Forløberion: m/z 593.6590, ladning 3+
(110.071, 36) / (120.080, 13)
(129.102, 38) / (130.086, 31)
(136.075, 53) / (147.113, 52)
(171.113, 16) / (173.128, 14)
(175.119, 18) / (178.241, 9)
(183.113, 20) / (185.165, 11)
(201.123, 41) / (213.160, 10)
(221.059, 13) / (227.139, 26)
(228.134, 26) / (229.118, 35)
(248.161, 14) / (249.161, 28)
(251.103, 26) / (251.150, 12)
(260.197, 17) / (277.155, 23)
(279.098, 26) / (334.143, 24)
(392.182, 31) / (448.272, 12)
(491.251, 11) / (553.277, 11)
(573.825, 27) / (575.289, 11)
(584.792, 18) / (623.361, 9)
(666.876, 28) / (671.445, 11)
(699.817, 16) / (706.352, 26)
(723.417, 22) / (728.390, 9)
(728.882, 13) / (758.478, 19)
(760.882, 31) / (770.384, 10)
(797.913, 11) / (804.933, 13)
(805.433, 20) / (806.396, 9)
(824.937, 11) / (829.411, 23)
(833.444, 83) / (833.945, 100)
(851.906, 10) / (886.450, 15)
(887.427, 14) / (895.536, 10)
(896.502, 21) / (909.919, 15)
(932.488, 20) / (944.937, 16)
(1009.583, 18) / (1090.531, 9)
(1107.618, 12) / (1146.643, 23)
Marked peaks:
imm(H)	110.071
imm(F)	120.080
y1-18	129.102
y1-17	130.086
imm(Y)	136.075
y1	147.113
b2	171.113
b3	334.143
y9^2+	573.825
y10^2+	623.361
y11^2+	666.876
y12^2+	723.417
b7	770.384
y13^2+	804.933
y13^2+ isotope	805.433
y14-17^2+	824.937
y14^2+	833.444
y14^2+ isotope	833.945
y7	896.502
y8	1009.583
y9	1146.643
Assignment: IGM[Dioxidation]ISVHLYRPFSVK (good, 90%)
Elemental formula: C82H131N21O21S | Precursor error: +0.1 ppm | Intensity explained: 46%

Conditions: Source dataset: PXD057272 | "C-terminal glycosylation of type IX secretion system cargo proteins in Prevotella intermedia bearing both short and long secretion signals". The sample is from Prevotella intermedia ATCC 25611 = DSM 20706. Protease for the digest: trypsin. Measured on Orbitrap Fusion Lumos.